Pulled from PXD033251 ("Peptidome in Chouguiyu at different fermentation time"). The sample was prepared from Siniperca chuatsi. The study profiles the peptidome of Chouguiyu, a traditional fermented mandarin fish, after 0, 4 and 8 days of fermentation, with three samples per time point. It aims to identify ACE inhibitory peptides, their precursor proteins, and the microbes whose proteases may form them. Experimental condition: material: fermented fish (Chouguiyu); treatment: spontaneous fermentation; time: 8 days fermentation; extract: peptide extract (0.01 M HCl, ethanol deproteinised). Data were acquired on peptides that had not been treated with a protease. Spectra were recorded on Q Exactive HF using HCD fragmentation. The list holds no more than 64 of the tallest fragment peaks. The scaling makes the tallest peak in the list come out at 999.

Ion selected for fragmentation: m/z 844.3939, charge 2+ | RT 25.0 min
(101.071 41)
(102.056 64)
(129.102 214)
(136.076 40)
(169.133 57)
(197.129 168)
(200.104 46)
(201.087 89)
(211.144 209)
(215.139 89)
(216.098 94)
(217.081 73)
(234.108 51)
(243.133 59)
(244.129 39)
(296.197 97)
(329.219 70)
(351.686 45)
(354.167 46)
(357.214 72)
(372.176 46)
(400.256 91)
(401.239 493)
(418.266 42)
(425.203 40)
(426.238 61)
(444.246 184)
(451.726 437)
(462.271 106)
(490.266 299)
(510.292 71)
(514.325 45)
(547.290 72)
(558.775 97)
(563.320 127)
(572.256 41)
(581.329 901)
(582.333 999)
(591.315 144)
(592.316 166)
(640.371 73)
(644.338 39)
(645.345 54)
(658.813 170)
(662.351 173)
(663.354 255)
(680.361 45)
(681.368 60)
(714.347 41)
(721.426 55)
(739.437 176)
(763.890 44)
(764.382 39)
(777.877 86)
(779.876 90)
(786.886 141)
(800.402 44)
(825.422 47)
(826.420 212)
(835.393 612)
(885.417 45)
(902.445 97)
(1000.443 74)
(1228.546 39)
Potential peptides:
1. ELEAEVDAEQRRGAD - high, 90%
Modifications: none; Elemental formula: C67H110N22O29; Monoisotopic mass: 1686.7809 Da; Explained intensity: 25%; Cleavages seen: 6 of 14
Fragment matches: 101.071 [immonium Q] | 102.056 [a1] | 215.139 [a2] | 243.133 [b2] | 354.167 [b3-H2O] | 372.176 [b3] | 425.203 [b4-H2O] | 451.726 [y8^2] | 558.775 [y10^2] | 572.256 [b5] | 658.813 [y12^2] | 777.877 [b14^2] | 779.876 [y14^2] | 835.393 [parent-H2O^2] | 885.417 [y8-NH3] | 902.445 [y8] | 1000.443 [y9-NH3] | 1228.546 [y11-NH3]